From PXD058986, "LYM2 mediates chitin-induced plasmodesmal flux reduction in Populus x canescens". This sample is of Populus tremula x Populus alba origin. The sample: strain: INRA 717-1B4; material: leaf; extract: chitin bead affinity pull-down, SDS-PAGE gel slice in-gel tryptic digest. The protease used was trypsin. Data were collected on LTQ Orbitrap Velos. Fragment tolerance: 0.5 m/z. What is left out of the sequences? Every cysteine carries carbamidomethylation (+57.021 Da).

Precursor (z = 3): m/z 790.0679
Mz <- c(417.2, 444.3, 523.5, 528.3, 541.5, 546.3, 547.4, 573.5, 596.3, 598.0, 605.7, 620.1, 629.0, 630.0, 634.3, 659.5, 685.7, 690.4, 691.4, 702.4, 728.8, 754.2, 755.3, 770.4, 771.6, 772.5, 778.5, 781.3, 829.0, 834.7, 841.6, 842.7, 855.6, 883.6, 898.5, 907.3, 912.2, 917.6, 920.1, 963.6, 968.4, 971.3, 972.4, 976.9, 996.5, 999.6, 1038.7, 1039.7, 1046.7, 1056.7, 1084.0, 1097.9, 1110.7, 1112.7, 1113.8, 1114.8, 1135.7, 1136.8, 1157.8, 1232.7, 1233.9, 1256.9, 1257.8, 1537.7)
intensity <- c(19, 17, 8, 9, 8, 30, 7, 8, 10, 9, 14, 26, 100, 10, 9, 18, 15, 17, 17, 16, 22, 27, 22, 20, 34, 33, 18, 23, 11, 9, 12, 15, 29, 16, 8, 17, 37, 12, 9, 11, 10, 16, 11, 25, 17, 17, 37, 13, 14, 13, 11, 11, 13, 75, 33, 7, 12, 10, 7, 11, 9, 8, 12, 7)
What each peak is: y10^2 (629.0), b10 (1112.7), b16^2 (912.2), b10 iso1 (1113.8), y4 (546.3), b15^2 (855.6), b17^2 (976.9), y6-18 (770.4), y3 (417.2), y5 (659.5), y15^2 (907.3), y17^3 (691.4), b9 (999.6), y14^2 (842.7), b11^2 (605.7), y8 (1046.7), y7 (917.6), b19^2 (1097.9), y4-18 or a5 (528.3), y10 (1256.9), y4 iso1 (547.4)
Peptide call: ALLEEEADKIPIEEEIENQR 0.99
Formula: C101H166N26O39; Calculated monoisotopic mass: 2367.1805 Da; Error: +0.6 ppm; Explained intensity: 46%; Bond coverage: 12 of 19; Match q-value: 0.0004; Observed mass: 2367.182 Da; Order taken from the database: A1-L3, A7-K9, N18-Q19